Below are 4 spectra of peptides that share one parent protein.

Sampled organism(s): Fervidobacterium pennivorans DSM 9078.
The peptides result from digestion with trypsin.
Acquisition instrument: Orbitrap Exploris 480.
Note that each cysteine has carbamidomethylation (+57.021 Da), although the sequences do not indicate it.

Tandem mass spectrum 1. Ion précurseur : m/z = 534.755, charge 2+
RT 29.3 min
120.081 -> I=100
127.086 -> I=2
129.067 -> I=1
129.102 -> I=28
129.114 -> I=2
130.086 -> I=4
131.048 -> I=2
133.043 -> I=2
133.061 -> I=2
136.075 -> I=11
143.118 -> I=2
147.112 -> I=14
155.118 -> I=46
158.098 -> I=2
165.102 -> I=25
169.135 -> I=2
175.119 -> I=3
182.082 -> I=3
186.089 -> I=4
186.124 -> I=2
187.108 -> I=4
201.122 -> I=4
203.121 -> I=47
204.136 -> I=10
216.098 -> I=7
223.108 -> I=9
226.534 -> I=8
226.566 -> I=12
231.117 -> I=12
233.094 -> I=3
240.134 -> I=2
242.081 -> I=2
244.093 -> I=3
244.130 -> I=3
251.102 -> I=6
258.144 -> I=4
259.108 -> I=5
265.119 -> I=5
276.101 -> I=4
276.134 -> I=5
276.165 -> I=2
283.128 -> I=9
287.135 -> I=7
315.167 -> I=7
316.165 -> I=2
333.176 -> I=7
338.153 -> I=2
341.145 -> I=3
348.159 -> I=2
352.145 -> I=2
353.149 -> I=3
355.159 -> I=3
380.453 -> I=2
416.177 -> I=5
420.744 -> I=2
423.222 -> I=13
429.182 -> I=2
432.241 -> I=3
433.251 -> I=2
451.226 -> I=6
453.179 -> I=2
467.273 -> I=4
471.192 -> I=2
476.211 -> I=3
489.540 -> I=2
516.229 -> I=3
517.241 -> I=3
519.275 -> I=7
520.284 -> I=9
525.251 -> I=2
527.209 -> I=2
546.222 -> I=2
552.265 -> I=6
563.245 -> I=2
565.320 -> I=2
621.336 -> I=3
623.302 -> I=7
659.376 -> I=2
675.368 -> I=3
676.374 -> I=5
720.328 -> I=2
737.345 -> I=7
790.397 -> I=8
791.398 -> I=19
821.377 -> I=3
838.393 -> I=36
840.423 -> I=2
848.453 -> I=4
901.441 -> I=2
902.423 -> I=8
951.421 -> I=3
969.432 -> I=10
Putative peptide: VMTNAEFEK, probability 99%
Matched peaks: 120.081: F immonium; 129.102: y1-H2O; 130.086: y1-NH3; 147.112: y1; 186.089: internal-NA; 203.121: a2; 216.098: internal-TN; 231.117: b2; 233.094: internal-MT; 258.144: y2-H2O; 287.135: internal-TNA; 416.177: internal-TNAE; 423.222: y3; 429.182: b4-NH3; 476.211: y8-H2O^2; 517.241: b5; 552.265: y4; 623.302: y5; 737.345: y6; 838.393: y7; 951.421: y8-H2O; 969.432: y8
Probable co-eluting peptide: FQDGVSVEGK (2+), giving 276.134: b2; 333.176: y3; 432.241: y4; 519.275: y5; 675.368: y7; 790.397: y8

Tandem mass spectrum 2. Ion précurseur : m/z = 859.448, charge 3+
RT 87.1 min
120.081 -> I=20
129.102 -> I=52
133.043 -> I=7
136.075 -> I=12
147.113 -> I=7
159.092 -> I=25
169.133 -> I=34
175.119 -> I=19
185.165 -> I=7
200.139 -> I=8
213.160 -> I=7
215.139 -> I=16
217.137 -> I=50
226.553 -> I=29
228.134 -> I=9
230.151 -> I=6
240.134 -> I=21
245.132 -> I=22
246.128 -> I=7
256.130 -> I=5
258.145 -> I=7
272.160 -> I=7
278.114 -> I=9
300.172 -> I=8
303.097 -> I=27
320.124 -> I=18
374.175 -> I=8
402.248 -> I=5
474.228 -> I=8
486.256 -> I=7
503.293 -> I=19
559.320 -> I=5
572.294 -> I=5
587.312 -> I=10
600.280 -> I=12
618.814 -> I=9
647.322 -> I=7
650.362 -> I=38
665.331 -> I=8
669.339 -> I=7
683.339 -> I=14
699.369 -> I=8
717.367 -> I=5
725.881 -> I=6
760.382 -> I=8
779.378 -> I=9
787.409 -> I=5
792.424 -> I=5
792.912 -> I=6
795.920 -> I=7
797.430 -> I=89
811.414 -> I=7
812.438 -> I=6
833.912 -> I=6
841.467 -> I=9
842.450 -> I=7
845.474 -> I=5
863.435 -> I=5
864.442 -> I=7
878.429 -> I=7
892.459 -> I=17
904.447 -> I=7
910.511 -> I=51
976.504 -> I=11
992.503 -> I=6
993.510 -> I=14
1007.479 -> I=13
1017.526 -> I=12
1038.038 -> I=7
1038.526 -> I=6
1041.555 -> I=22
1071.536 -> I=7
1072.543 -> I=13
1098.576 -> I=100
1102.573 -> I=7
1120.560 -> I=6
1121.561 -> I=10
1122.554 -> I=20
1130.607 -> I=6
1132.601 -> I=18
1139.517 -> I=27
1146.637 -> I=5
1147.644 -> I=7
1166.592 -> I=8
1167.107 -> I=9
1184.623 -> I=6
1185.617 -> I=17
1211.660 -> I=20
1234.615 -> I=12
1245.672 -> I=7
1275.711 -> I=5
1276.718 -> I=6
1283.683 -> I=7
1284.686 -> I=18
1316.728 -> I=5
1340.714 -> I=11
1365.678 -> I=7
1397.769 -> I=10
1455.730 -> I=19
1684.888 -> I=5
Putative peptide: LMEKYNITKDEIGMIFFTQVR, probability 99%
Matched peaks: 120.081: F immonium; 136.075: Y immonium; 175.119: y1; 200.139: internal-NI-CO; 215.139: internal-IT; 217.137: a2; 228.134: internal-NI; 230.151: internal-TK; 240.134: internal-EK-H2O; 245.132: b2; 258.145: internal-EK; 278.114: internal-YN; 374.175: b3; 402.248: y3; 486.256: internal-KDEI; 503.293: y4; 618.814: b10^2; 647.322: b5-H2O; 650.362: y5; 665.331: b5; 683.339: b11^2; 779.378: b6; 792.424: y13^2; 797.430: y6; 833.912: b14^2; 892.459: b7; 910.511: y7; 993.510: b8; 1038.038: y17^2; 1041.555: y8; 1098.576: y9; 1166.592: y19^2; 1211.660: y10; 1340.714: y11; 1365.678: b11; 1455.730: y12; 1684.888: y14

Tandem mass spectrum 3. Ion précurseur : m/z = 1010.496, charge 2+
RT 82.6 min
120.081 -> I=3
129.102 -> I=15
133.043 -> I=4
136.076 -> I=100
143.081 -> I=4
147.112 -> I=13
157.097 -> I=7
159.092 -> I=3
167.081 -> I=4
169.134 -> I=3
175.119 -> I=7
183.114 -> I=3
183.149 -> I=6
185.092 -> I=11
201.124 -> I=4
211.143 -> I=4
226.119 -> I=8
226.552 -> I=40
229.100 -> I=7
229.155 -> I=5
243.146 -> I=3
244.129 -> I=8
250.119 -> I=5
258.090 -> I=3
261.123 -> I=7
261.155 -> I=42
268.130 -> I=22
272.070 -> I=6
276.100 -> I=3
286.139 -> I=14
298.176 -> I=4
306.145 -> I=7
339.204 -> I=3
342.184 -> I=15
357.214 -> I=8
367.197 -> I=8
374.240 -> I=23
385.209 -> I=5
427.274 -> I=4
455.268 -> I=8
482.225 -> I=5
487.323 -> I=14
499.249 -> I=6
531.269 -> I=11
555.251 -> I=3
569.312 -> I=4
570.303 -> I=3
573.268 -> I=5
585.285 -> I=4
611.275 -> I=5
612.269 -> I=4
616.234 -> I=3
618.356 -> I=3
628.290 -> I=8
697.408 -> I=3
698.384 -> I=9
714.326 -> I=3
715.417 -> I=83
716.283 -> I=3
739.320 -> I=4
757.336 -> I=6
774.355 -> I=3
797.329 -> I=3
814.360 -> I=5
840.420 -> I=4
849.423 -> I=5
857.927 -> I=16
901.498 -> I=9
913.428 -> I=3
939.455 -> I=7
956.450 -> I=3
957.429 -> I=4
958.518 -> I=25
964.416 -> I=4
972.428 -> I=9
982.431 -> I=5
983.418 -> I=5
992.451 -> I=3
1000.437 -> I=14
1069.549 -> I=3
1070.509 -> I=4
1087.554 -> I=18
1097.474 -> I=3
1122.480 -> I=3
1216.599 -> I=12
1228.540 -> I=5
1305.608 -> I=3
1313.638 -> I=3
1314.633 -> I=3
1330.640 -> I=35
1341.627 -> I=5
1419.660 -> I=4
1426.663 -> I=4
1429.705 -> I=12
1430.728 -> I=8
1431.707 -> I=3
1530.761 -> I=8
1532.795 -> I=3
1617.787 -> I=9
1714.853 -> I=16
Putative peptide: AAYPSTVNEEGWPMLINK, probability 99%
Matched peaks: 129.102: y1-H2O; 136.076: Y immonium; 143.081: b2; 147.112: y1; 157.097: internal-PS-CO; 159.092: W immonium; 167.081: internal-PS-H2O; 183.114: internal-TV-H2O; 185.092: internal-PS; 201.124: internal-TV; 229.100: internal-PM; 243.146: y2-H2O; 244.129: y2-NH3; 261.123: internal-YP; 261.155: y2; 268.130: internal-PST-H2O; 286.139: internal-PST; 306.145: b3; 342.184: internal-PML; 357.214: y3-NH3; 374.240: y3; 385.209: internal-PSTV; 455.268: internal-PMLI; 487.323: y4; 499.249: internal-PSTVN; 569.312: internal-PMLIN; 573.268: b6-H2O; 618.356: y5; 628.290: internal-PSTVNE; 698.384: y6-NH3; 715.417: y6; 849.423: y15-NH3^2; 857.927: y15^2; 901.498: y7; 939.455: y16^2; 958.518: y8; 1069.549: y9-H2O; 1087.554: y9; 1216.599: y10; 1330.640: y11; 1429.705: y12; 1530.761: y13; 1617.787: y14; 1714.853: y15

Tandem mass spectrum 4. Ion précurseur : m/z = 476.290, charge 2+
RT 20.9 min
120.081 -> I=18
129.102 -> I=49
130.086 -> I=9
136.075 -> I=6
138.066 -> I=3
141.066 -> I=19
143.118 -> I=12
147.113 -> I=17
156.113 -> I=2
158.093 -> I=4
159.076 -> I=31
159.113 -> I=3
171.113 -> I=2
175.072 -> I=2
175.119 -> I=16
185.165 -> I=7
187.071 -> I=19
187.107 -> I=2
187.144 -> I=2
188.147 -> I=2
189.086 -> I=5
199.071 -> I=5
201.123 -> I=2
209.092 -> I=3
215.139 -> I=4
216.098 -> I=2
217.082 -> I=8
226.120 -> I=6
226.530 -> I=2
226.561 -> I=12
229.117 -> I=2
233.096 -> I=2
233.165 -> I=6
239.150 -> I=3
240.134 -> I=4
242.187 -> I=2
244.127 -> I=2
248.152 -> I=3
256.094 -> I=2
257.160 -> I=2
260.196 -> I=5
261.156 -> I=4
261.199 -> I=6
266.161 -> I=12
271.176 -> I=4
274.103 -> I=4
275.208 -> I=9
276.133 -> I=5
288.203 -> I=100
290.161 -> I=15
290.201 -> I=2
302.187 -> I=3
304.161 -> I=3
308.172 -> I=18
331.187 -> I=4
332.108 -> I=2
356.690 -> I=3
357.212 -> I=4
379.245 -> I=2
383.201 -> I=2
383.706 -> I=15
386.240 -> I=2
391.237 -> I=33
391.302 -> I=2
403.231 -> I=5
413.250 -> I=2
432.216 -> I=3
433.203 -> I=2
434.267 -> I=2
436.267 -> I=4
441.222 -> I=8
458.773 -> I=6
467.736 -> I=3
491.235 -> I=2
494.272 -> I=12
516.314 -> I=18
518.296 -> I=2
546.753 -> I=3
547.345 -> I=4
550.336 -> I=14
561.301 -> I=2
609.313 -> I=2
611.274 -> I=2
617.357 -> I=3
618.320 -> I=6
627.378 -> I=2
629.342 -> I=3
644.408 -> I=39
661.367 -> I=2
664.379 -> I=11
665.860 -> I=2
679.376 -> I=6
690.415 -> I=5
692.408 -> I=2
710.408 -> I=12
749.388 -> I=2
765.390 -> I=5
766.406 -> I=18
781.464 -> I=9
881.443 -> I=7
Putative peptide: GLHKLDLR, probability 99%
Matched peaks: 143.118: a2; 158.093: y1-NH3; 171.113: b2; 175.119: y1; 271.176: y2-NH3; 288.203: y2; 290.161: b3-H2O; 308.172: b3; 357.212: internal-KLD; 379.245: internal-LHK; 391.237: y6^2; 403.231: y3; 436.267: b4; 494.272: internal-HKLD; 516.314: y4; 627.378: y5-NH3; 644.408: y5; 664.379: b6; 781.464: y6

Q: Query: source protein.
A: 3-oxoacyl-(Acyl-carrier-protein) synthase III (Ferpe_0636, H9UB72).

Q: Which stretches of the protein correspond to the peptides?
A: VMTNAEFEK (17-25), GLHKLDLR (209-216), AAYPSTVNEEGWPMLINK (217-234), LMEKYNITKDEIGMIFFTQVR (235-255).

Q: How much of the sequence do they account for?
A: Residue count: 56 covered of 327 total (17%).